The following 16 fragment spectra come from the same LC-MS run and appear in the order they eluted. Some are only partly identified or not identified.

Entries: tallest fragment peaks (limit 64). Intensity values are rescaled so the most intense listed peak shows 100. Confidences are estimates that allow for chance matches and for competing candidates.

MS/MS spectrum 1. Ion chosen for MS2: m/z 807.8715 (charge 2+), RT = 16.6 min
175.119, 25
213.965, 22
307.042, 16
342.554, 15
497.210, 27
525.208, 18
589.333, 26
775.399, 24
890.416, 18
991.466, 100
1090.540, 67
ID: ADNSHVTDADLATER, probability 90%
Intensity explained: 85%
Identified fragments:
y1+ 175.119
y5+ 589.333
y7+ 775.399
y8+ 890.416
y9+ 991.466
y10+ 1090.540
b5+ 525.208
a5+ 497.210

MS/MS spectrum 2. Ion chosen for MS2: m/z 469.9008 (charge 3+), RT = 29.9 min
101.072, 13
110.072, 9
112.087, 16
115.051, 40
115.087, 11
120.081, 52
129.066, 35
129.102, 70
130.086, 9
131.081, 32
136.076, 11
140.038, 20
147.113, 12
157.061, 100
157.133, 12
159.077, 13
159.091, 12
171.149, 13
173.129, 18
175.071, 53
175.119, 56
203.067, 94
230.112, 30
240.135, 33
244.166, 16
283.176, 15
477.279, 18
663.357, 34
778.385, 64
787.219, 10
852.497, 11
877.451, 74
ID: SDAGTVVDWSSKR, probability 99%
Intensity explained: 54%
Identified fragments:
y1+ 175.119
y4+ 477.279
y5+ 663.357
y6+ 778.385
y7+ 877.451
b2+ 203.067
a2+ 175.071
int AG-CO 101.072
int AG 129.066
int GT-CO 131.081
int GT 159.077
int AGT 230.112
imm(R-NH3) 112.087
imm(W) 159.091

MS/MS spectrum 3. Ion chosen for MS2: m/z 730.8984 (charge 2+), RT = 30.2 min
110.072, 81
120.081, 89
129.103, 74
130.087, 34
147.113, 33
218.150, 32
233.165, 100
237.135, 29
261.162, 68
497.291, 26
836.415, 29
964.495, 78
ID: FIVHKDVAGEFAK, probability 90%
Intensity explained: 100%
Identified fragments:
y1+ 147.113
y2+ 218.150
y8+ 836.415
y9+ 964.495
b2+ 261.162
b4+ 497.291
y1-H2O+ 129.103
y1-NH3+ 130.087
a2+ 233.165
int VH 237.135
imm(H) 110.072
imm(F) 120.081

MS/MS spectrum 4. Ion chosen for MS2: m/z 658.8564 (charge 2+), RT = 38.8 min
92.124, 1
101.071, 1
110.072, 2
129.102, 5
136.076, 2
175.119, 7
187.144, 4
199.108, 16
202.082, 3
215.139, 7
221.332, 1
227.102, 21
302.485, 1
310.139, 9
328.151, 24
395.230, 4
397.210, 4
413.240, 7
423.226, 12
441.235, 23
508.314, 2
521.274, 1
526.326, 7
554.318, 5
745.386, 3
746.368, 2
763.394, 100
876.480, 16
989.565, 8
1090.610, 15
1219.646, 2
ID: PETLIPTTSTTR, probability 99%
Intensity explained: 91%
Identified fragments:
y1+ 175.119
y7+ 763.394
y8+ 876.480
y9+ 989.565
y10+ 1090.610
y11+ 1219.646
b2+ 227.102
b3+ 328.151
b4+ 441.235
b5+ 554.318
y7-H2O+ 745.386
y7-NH3+ 746.368
b3-H2O+ 310.139
b4-H2O+ 423.226
a2+ 199.108
a4+ 413.240
a5+ 526.326
int TL-CO 187.144
int TL 215.139

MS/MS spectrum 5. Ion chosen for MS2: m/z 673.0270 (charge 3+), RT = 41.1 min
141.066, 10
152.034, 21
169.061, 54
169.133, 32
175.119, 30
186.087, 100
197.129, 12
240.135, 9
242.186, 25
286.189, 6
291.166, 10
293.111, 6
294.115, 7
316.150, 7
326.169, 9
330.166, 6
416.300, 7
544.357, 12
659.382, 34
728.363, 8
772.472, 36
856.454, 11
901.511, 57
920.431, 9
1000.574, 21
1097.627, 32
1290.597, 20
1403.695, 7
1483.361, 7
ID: LKM[Oxidation]EIDSSPVEIDQLKR, probability 99%
Intensity explained: 56%
Identified fragments:
y1+ 175.119
y3+ 416.300
y4+ 544.357
y5+ 659.382
y6+ 772.472
y7+ 901.511
y8+ 1000.574
y9+ 1097.627
b2+ 242.186
b8+ 920.431
y2-NH3+ 286.189
b6-H2O+ 728.363
int PV-CO 169.133
int PV 197.129
int IDS 316.150
int PVE 326.169

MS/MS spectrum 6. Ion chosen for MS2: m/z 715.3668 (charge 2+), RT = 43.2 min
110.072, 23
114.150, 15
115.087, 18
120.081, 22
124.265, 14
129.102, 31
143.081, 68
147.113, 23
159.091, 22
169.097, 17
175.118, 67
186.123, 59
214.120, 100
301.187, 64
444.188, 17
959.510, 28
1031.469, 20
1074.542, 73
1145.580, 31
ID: AAAAADASGVEIIDR, probability 90%
Intensity explained: 62%
Identified fragments:
y1+ 175.118
y9+ 959.510
y10+ 1074.542
y11+ 1145.580
b2+ 143.081
b3+ 214.120
a2+ 115.087
a3+ 186.123

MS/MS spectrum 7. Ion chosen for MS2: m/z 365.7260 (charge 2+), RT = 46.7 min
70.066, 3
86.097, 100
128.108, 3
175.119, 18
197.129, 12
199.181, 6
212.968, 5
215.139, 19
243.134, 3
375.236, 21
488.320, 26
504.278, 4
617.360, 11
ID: LTAAVQK, probability 90%
Intensity explained: 61%
Identified fragments:
y6+ 617.360
b2+ 215.139
b2-H2O+ 197.129
imm(L/I) 86.097

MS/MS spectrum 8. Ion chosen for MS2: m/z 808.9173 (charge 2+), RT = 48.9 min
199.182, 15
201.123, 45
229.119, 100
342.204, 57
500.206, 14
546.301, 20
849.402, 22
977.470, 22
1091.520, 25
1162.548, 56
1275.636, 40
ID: DIIIANGASTDSGINR, probability 90%
Intensity explained: 93%
Identified fragments:
y5+ 546.301
y8+ 849.402
y10+ 977.470
y11+ 1091.520
y12+ 1162.548
y13+ 1275.636
b2+ 229.119
b3+ 342.204
a2+ 201.123

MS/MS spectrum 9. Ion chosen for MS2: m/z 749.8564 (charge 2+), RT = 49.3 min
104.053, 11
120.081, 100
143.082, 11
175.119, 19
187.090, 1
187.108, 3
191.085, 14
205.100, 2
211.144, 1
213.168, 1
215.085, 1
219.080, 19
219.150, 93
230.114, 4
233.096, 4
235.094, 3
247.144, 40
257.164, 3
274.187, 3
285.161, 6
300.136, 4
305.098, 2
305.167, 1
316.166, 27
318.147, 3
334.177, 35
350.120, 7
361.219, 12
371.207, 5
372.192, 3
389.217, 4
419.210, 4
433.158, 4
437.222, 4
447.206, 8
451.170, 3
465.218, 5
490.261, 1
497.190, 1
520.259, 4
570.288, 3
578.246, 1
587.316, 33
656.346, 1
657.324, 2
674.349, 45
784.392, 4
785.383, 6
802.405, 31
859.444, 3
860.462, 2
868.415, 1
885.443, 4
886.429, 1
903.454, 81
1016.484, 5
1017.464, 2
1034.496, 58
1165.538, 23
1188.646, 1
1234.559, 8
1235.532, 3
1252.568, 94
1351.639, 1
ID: FVSMMTQSPESVR, probability 99%
Intensity explained: 93%
Identified fragments:
y1+ 175.119
y2+ 274.187
y3+ 361.219
y4+ 490.261
y5+ 587.316
y6+ 674.349
y7+ 802.405
y8+ 903.454
y9+ 1034.496
y10+ 1165.538
y11+ 1252.568
y12+ 1351.639
b2+ 247.144
b3+ 334.177
b4+ 465.218
y2-NH3+ 257.164
y5-NH3+ 570.288
y6-NH3+ 657.324
y7-H2O+ 784.392
y7-NH3+ 785.383
y8-H2O+ 885.443
y8-NH3+ 886.429
y9-H2O+ 1016.484
y9-NH3+ 1017.464
y11-H2O+ 1234.559
y11-NH3+ 1235.532
b3-H2O+ 316.166
b4-H2O+ 447.206
b5-H2O+ 578.246
a2+ 219.150
a4+ 437.222
int VS 187.108
int SM-CO 191.085
int MT-CO 205.100
int MT-H2O 215.085
int SM 219.080
int TQ 230.114
int MT 233.096
int VSM-H2O 300.136
int VSM 318.147
int SMM 350.120
int SMMT 451.170
imm(M) 104.053
imm(F) 120.081

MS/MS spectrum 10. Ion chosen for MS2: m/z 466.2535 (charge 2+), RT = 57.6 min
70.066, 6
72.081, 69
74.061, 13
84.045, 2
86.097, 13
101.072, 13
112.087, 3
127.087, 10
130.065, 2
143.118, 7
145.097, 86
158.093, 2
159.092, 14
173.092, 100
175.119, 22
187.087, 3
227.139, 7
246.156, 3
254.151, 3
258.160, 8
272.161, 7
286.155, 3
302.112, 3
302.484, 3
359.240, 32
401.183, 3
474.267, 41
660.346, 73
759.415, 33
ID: TAVWDLAR, probability 99%
Intensity explained: 91%
Identified fragments:
y1+ 175.119
y2+ 246.156
y3+ 359.240
y4+ 474.267
y5+ 660.346
y6+ 759.415
b2+ 173.092
b3+ 272.161
y1-NH3+ 158.093
b3-H2O+ 254.151
a1+ 74.061
a2+ 145.097
int VW-CO 258.160
int VW 286.155
int WD 302.112
int VWD 401.183
imm(V) 72.081
imm(L/I) 86.097
imm(R-NH3) 112.087
imm(W) 159.092

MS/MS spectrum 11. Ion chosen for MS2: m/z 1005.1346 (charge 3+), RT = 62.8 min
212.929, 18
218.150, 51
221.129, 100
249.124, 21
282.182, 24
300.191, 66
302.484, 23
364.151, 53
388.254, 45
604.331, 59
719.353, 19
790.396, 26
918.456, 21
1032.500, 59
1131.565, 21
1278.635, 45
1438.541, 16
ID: VVTFDSDTNPEC[Carbamidomethyl]RDVFVNQADSEGIAK, probability 90%
Intensity explained: 91%
Identified fragments:
y2+ 218.150
y4+ 388.254
y6+ 604.331
y7+ 719.353
y8+ 790.396
y9+ 918.456
y10+ 1032.500
y11+ 1131.565
y12+ 1278.635
b3+ 300.191
b3-H2O+ 282.182
int TF-CO 221.129
int TF 249.124
int TFD 364.151

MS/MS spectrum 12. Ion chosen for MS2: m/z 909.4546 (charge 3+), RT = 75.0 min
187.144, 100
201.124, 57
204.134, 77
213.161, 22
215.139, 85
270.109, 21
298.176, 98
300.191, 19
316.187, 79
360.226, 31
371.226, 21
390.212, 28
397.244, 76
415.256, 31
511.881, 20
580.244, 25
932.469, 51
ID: TLTVVAQPGDYFTLC[Carbamidomethyl]KPGM[Oxidation]VGDGVGK, probability 60%; alternatively something unlisted, probability 40%
Identified fragments:
y2+ 204.134
y4+ 360.226
b2+ 215.139
b3+ 316.187
b4+ 415.256
b3-H2O+ 298.176
b4-H2O+ 397.244
a2+ 187.144
int TV 201.124
int PGD 270.109
int TVV 300.191
int PGDYF 580.244

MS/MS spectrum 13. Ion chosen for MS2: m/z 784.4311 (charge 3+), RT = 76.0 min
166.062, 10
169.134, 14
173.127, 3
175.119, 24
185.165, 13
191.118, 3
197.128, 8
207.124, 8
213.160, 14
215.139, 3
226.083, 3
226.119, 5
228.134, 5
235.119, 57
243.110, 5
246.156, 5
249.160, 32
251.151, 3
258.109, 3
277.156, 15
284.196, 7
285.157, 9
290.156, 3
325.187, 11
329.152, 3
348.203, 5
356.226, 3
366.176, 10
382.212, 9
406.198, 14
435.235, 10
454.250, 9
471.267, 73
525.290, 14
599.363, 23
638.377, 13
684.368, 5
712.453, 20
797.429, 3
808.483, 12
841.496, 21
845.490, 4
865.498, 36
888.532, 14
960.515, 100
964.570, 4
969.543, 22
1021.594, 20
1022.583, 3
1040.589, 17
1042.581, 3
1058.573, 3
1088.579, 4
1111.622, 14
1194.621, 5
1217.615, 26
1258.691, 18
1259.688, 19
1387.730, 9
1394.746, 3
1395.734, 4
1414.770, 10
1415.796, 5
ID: VLAIGAHPDDVEIGVGGLLAAHAR, probability 99%
Intensity explained: 25%
Identified fragments:
y1+ 175.119
y2+ 246.156
y4+ 454.250
y5+ 525.290
y6+ 638.377
y8+ 808.483
y9+ 865.498
y10+ 964.570
y11+ 1021.594
b2+ 213.160
b3+ 284.196
b11+ 1088.579
b12+ 1217.615
b14+ 1387.730
a2+ 185.165
int GGL 228.134

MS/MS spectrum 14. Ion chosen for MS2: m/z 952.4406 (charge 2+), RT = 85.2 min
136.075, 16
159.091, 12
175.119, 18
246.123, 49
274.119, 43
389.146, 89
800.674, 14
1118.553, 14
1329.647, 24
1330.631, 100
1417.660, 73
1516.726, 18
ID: SWDVSPDSTEYTFTLR, probability 90%
Intensity explained: 53%
Identified fragments:
y1+ 175.119
y11+ 1329.647
b2+ 274.119
b3+ 389.146
a2+ 246.123
imm(Y) 136.075
imm(W) 159.091

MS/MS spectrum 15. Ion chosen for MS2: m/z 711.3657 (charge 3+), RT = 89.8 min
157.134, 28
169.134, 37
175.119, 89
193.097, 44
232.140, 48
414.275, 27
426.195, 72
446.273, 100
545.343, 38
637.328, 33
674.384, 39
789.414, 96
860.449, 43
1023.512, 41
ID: LASGLPVGGDLEYADEVTLGR, probability 90%
Intensity explained: 71%
Identified fragments:
y1+ 175.119
y2+ 232.140
y4+ 446.273
y5+ 545.343
y6+ 674.384
y7+ 789.414
y8+ 860.449
y9+ 1023.512
a2+ 157.134

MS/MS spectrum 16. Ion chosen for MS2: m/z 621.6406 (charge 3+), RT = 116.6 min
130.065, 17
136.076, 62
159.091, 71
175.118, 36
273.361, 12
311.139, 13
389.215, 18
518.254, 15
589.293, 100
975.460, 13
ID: YFLDHVAEWIAEVDR, probability 90%
Intensity explained: 92%
Identified fragments:
y1+ 175.118
y3+ 389.215
y4+ 518.254
y5+ 589.293
b2+ 311.139
b8+ 975.460
imm(Y) 136.076
imm(W) 159.091

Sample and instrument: Material from Microbacterium sp. was analysed. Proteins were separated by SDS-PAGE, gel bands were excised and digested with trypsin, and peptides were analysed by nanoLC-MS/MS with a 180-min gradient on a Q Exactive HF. Sample conditions: strain: HG3. The sample was digested using trypsin. Instrument: Q Exactive HF.